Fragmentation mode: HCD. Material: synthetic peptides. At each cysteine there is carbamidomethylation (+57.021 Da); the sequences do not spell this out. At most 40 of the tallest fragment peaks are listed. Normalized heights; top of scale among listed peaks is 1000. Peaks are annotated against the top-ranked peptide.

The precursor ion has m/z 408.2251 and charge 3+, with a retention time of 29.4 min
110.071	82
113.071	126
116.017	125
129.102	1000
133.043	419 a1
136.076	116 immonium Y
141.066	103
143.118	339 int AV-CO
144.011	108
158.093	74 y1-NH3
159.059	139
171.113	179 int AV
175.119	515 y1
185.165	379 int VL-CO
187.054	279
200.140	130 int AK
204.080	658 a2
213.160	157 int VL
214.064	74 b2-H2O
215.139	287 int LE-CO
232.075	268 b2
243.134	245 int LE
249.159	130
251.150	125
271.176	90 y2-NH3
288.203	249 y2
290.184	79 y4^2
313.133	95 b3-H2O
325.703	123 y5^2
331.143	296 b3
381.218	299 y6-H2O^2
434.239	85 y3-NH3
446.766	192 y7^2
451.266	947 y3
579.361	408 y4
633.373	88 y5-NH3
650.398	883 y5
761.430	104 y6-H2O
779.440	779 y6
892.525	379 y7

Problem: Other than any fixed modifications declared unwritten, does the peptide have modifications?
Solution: Modifications to report: none.

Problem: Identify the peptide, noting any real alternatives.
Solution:
1. CAVLEAKYLR (confidence 99%)